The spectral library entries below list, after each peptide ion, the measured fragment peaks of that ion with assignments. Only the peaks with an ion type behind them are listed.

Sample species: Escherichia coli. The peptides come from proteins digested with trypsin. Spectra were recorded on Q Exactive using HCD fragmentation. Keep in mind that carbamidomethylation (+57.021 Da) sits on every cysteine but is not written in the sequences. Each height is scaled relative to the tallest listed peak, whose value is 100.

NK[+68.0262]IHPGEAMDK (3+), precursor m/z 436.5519
- 102.055 ... 8 imm. E
- 104.053 ... 8 imm. M
- 110.072 ... 65 imm. H
- 129.102 ... 33 y_1-H2O+
- 130.087 ... 23 y_1-NH3+
- 147.113 ... 29 y_1+
- 262.140 ... 22 y_2+
- 284.124 ... 8 internal PGE
- 311.171 ... 29 b_2+
- 355.161 ... 18 internal PGEA
- 374.171 ... 20 y_7++
- 393.185 ... 12 y_3+
- 442.696 ... 7 y_8++
- 464.216 ... 17 y_4+
- 486.199 ... 9 internal PGEAM
- 561.325 ... 9 b_4+
- 601.228 ... 23 internal PGEAMD
- 650.280 ... 26 y_6+
- 729.326 ... 6 y_7-H2O+
- 747.338 ... 100 y_7+
Reliability: confident

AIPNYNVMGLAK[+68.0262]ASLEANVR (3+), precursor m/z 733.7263
- 136.076 ... 11 imm. Y
- 157.134 ... 51 a_2+
- 175.119 ... 25 y_1+
- 185.129 ... 14 b_2+
- 212.103 ... 30 internal PN
- 240.171 ... 10 internal AK[+68.0262]-CO
- 268.166 ... 23 internal AK[+68.0262]
- 274.187 ... 7 y_2+
- 339.203 ... 7 internal AK[+68.0262]A
- 375.167 ... 19 internal PNY
- 388.230 ... 11 y_3+
- 459.268 ... 45 y_4+
- 489.210 ... 24 internal PNYN
- 588.307 ... 65 y_5+
- 701.395 ... 36 y_6+
- 719.318 ... 11 internal PNYNVM
- 788.426 ... 100 y_7+
- 841.455 ... 10 y_8-H2O+
- 859.463 ... 99 y_8+
- 943.434 ... 11 b_9-NH3+
- 960.462 ... 22 b_9+
- 1055.585 ... 27 y_9+
- 1126.620 ... 16 y_10+
- 1296.729 ... 9 y_12+
- 1427.766 ... 7 y_13+
Reliability: confident

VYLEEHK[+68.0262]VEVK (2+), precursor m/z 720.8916
- 110.072 ... 20 imm. H
- 129.102 ... 42 y_1-H2O+
- 130.086 ... 26 y_1-NH3+
- 136.076 ... 99 imm. Y
- 147.113 ... 54 y_1+
- 235.144 ... 100 a_2+
- 243.133 ... 11 internal LE
- 246.182 ... 36 y_2+
- 263.139 ... 63 b_2+
- 357.213 ... 13 y_3-H2O+
- 375.224 ... 10 y_3+
- 376.223 ... 15 b_3+
- 524.276 ... 8 y_8-H2O++
- 589.825 ... 29 y_9++
- 670.416 ... 19 y_5+
- 807.476 ... 22 y_6+
- 936.514 ... 17 y_7+
- 967.493 ... 16 b_7+
- 1065.559 ... 31 y_8+
- 1178.642 ... 27 y_9+
- 1195.602 ... 23 b_9+
Reliability: confident